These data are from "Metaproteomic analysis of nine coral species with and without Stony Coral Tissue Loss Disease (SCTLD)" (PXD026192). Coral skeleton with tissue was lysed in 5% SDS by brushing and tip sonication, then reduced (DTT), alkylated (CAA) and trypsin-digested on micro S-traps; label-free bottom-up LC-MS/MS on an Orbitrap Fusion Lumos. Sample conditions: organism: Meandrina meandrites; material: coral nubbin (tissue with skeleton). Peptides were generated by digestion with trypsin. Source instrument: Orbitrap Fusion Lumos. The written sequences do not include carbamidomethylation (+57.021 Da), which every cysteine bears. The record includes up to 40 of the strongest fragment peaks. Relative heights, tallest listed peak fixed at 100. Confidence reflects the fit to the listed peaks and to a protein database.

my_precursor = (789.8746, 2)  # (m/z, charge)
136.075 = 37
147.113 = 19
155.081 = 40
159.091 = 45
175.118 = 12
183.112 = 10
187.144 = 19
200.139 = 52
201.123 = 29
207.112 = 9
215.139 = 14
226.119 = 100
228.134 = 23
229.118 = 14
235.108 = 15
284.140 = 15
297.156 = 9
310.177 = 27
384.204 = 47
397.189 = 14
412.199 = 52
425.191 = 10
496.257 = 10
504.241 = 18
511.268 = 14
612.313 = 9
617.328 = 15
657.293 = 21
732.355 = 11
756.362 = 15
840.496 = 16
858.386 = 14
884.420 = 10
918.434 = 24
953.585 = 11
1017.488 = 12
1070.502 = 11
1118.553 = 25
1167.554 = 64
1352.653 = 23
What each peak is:
- 136.08: immonium Y
- 147.11: y1
- 155.08: b2
- 159.09: immonium W
- 183.11: VT-H2O internal
- 200.14: QV-CO internal
- 201.12: VT internal
- 226.12: b3
- 228.13: QV internal
- 284.14: WP internal
- 310.18: y2
- 384.20: a4
- 412.20: b4
- 511.27: PWQV internal
- 612.31: PWQVT internal
- 657.29: y5
- 756.36: y6
- 884.42: y7
- 1070.50: y8
- 1167.55: y9
Putative peptide: PGAWPWQVTMDYK
Estimated confidence: very strong, 99%
PTMs: none
Formula: C75H103N17O19S
Mass error: +0.6 ppm
Share of listed intensity explained: 68%
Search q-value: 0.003
Residues whose order the peaks leave open: P1-G2, T9-D11